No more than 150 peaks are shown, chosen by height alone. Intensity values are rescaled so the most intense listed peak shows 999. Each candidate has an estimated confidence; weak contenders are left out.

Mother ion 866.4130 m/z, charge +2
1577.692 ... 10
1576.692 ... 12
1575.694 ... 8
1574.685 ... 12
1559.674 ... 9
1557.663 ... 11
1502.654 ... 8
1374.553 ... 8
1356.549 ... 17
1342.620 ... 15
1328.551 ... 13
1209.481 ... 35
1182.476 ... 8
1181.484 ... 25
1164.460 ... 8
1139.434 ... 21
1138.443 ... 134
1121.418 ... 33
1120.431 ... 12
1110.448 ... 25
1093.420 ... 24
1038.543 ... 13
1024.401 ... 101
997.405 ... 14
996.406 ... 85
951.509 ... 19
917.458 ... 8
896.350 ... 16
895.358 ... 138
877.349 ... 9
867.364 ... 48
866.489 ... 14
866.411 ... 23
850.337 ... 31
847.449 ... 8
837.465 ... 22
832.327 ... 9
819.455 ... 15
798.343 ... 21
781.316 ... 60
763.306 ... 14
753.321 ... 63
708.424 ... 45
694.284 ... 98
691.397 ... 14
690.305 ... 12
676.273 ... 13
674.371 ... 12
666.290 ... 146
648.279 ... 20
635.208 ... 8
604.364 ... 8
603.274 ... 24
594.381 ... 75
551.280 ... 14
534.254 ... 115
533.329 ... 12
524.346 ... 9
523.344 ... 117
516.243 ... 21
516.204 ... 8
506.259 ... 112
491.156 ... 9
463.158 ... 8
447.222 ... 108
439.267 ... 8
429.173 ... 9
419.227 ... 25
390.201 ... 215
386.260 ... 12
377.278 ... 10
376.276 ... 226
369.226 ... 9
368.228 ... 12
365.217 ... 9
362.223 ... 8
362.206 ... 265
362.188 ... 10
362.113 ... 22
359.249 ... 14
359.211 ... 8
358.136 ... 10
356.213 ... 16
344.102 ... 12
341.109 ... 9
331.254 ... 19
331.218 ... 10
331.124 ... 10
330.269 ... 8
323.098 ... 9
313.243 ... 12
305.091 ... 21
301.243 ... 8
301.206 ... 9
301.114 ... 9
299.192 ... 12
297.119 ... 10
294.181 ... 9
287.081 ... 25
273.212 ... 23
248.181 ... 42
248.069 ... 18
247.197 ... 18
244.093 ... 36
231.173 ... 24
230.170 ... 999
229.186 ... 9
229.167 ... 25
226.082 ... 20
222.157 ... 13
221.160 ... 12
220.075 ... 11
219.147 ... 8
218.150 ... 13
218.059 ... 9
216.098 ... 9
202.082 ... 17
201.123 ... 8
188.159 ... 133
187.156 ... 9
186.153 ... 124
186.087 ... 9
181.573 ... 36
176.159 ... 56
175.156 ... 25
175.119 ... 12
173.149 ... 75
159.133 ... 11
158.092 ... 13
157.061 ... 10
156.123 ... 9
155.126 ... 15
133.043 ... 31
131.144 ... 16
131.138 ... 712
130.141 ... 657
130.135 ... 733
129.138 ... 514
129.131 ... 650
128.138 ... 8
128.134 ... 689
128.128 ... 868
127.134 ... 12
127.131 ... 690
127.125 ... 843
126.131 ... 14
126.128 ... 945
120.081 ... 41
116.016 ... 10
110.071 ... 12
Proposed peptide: [+229.1629]-C[+57.0215]GSC[+57.0215]SNENAFK[+229.1629] (very high, 99%)
PTMs: a TMT 6/10/11-plex tag on the N-terminus, carbamidomethylation on C1, carbamidomethylation on C4 and a TMT 6/10/11-plex tag on K11 | Formula: C65[13C]8H116N18[15N]2O24S2 | Theoretical neutral mass: 1730.8122 Da | Matched intensity: 90% | Bonds covered: 10 of 10 | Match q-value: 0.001 | Species: Mus musculus | Peptide ends: one end was not made by the enzyme | Order not shown by the fragments: none
Annotation: 120.08 is immonium F; 126.13 is reporter; 126.13 is reporter; 127.13 is reporter; 127.13 is reporter; 127.13 is reporter; 128.13 is reporter; 128.13 is reporter; 128.14 is reporter; 129.13 is reporter; 129.14 is reporter; 130.14 is reporter; 130.14 is reporter; 131.14 is reporter; 131.14 is reporter; 133.04 is immonium C(cam); 158.09 is int(NA-CO); 186.09 is int(NA); 202.08 is int(SN); 216.10 is int(NE-CO); 220.08 is int(SC[+57.0215]-CO); 226.08 is int(NE-H2O); 230.17 is tag ion; 231.17 is tag ion 13C; 244.09 is int(NE); 248.07 is int(SC[+57.0215]); 287.08 is int(GSC[+57.0215]-H2O); 305.09 is int(GSC[+57.0215]); 331.12 is int(SNE); 344.10 is int(C[+57.0215]SN-H2O); 358.14 is int(NEN); 359.25 is y1-NH3+; 362.11 is int(C[+57.0215]SN); 362.21 is a1+; 376.28 is y1+; 377.28 is y1+ 13C; 390.20 is b1+; 419.23 is a2+; 429.17 is int(NENA); 447.22 is b2+; 491.16 is int(C[+57.0215]SNE); 506.26 is a3+; 516.24 is b3-H2O+; 523.34 is y2+; 524.35 is y2+ 13C; 534.25 is b3+; 594.38 is y3+; 666.29 is a4+; 676.27 is b4-H2O+; 691.40 is y4-NH3+; 694.28 is b4+; 708.42 is y4+; 753.32 is a5+; 763.31 is b5-H2O+; 781.32 is b5+; 819.46 is y5-H2O+; 837.47 is y5+; 866.41 is p++; 867.36 is a6+; 877.35 is b6-H2O+; 895.36 is b6+; 951.51 is y6+; 996.41 is a7+; 997.41 is a7+ 13C; 1024.40 is b7+; 1038.54 is y7+; 1110.45 is a8+; 1120.43 is b8-H2O+; 1121.42 is b8-NH3+; 1138.44 is b8+; 1181.48 is a9+; 1209.48 is b9+; 1328.55 is a10+; 1342.62 is y10+; 1356.55 is b10+

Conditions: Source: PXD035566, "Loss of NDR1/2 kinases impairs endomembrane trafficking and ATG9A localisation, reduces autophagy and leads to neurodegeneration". The sample material stems from Mus musculus. Conditions of this sample: strain: C57BL/6J background; material: hippocampus; time: postnatal day 20; extract: total proteome (phospho-enrichment flow-through), high-pH reversed-phase fraction; tmt mix: 5 control and 5 Ndr1/2 double knockout hippocampi; fraction: high-pH fraction 4. The protease used was trypsin. Acquisition: HCD on Orbitrap Eclipse.